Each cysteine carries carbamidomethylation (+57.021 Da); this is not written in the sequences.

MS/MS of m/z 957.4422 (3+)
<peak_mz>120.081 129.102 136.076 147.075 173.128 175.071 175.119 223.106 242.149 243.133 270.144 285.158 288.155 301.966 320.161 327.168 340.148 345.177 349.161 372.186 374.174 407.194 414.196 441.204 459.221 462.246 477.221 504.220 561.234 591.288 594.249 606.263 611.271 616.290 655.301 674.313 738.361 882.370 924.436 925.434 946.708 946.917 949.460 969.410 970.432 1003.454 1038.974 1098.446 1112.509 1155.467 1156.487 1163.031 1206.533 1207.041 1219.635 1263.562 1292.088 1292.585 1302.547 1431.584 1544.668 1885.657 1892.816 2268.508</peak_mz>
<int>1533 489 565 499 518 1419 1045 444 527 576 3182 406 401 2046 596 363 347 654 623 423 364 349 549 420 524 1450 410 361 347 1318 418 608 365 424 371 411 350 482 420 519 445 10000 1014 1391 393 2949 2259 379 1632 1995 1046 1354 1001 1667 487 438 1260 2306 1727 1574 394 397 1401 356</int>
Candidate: SSIGNSTFALPGGHLEFGESFEECAAR
Estimated probability: 0.99
Mods: only the fixed ones | Elemental formula: C124H184N34O43S | Calculated mass: 2869.2977 Da | Share of listed intensity explained: 79% | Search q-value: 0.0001 | Protein match: Nudix hydrolase 1 (NUDT1, Q9CA40) | Protein positions: 29-55 | Organism: Arabidopsis thaliana | Neutral mass: 2869.305 Da | Residues the ladder does not order: P11-H14, F21-E22, C24-A26
Fragment assignments:
120.08	immonium F
147.08	a2
175.07	b2
175.12	y1
243.13	internal LE
270.14	b3-H2O
285.16	internal IGN
288.16	b3
320.16	internal TFA
327.17	b4-H2O
345.18	b4
349.16	internal PGGH
372.19	internal SIGN
407.19	internal STFA
441.20	b5-H2O
459.22	b5
462.25	internal PGGHL
477.22	y4
591.29	internal PGGHLE
606.26	y5
655.30	b14-NH3++
882.37	y7
946.92	y17++
969.41	y8
1003.45	y18++
1038.97	y19++
1098.45	y9
1112.51	y20++
1155.47	y10
1163.03	y21++
1206.53	y22++
1207.04	y22++ isotope
1263.56	y23++
1292.09	y24++
1292.59	y24++ isotope
1302.55	y11
1431.58	y12
1544.67	y13
1892.82	y17

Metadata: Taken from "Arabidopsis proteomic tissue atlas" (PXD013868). Sample organism: Arabidopsis thaliana. Recorded for this sample: strain: Columbia-0; genotype: wild type. Proteolysis: trypsin. Fragmentation was carried out by HCD, with Q Exactive HF as the instrument.